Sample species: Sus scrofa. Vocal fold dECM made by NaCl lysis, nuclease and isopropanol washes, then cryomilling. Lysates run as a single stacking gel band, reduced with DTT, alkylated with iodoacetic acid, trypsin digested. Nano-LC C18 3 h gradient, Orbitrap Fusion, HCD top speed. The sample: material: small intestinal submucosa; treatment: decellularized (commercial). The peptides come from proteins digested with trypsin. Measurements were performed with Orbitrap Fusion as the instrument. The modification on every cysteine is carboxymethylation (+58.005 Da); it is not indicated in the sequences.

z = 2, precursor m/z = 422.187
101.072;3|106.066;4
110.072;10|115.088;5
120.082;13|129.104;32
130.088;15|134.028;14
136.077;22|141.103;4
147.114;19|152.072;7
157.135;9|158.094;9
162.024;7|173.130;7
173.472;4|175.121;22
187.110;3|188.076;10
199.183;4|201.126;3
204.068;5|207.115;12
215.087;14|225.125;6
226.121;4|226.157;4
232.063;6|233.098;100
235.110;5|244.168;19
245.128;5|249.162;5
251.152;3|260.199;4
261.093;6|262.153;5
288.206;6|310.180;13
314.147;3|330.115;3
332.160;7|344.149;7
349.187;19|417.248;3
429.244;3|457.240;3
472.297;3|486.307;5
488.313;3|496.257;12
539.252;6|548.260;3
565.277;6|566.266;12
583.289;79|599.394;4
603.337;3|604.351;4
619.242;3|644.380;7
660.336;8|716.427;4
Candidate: CVSFSSR, almost certain, 99%
Modified residues: only the fixed ones; Share of listed intensity explained: 51%; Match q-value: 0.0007; Neutral mass: 842.359 Da
Explained peaks:
101.072;3 <none>|106.066;4 <none>
110.072;10 <none>|115.088;5 <none>
120.082;13 <F immonium>|129.104;32 <none>
130.088;15 <none>|134.028;14 <a1>
136.077;22 <none>|141.103;4 <none>
147.114;19 <none>|152.072;7 <none>
157.135;9 <none>|158.094;9 <y1-NH3>
162.024;7 <none>|173.130;7 <none>
173.472;4 <none>|175.121;22 <y1>
187.110;3 <internal VS>|188.076;10 <none>
199.183;4 <none>|201.126;3 <none>
204.068;5 <none>|207.115;12 <internal SF-CO>
215.087;14 <none>|225.125;6 <none>
226.121;4 <none>|226.157;4 <none>
232.063;6 <none>|233.098;100 <a2>
235.110;5 <internal SF>|244.168;19 <none>
245.128;5 <y2-NH3>|249.162;5 <none>
251.152;3 <none>|260.199;4 <none>
261.093;6 <b2>|262.153;5 <y2>
288.206;6 <none>|310.180;13 <none>
314.147;3 <none>|330.115;3 <b3-H2O>
332.160;7 <y3-NH3>|344.149;7 <none>
349.187;19 <y3>|417.248;3 <none>
429.244;3 <none>|457.240;3 <none>
472.297;3 <none>|486.307;5 <none>
488.313;3 <none>|496.257;12 <y4>
539.252;6 <none>|548.260;3 <none>
565.277;6 <y5-H2O>|566.266;12 <y5-NH3>
583.289;79 <y5>|599.394;4 <none>
603.337;3 <none>|604.351;4 <none>
619.242;3 <none>|644.380;7 <none>
660.336;8 <none>|716.427;4 <none>